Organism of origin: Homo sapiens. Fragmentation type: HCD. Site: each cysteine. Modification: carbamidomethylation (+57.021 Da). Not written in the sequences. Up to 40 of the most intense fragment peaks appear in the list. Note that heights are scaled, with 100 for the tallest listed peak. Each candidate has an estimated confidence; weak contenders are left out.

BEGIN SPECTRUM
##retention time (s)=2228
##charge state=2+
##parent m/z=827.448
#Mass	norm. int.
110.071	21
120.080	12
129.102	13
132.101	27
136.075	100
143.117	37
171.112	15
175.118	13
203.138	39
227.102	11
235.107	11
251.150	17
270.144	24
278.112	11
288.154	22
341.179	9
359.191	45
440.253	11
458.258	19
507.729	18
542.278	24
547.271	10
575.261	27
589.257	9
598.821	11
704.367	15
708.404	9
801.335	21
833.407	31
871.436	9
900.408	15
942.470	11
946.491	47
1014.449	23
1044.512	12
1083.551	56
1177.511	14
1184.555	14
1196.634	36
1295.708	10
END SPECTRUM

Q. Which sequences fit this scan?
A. SSLAVLHLENASLSGR [0.99]

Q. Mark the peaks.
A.
- 110.071: imm(H)
- 143.117: AV-28 internal
- 171.112: AV internal
- 175.118: y1
- 251.150: LH internal
- 270.144: b3-18
- 288.154: b3
- 341.179: b4-18
- 359.191: b4
- 440.253: b5-18
- 458.258: b5
- 542.278: y10^2
- 598.821: y11^2
- 704.367: y7
- 708.404: b7
- 833.407: y8
- 946.491: y9
- 1083.551: y10
- 1196.634: y11
- 1295.708: y12

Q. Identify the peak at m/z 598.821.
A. The ion at m/z 598.821 is y11^2, corresponding to the last 11 residues (LHLENASLSGR), charge 2+.

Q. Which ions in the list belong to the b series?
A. b3, b4, b5 and b7.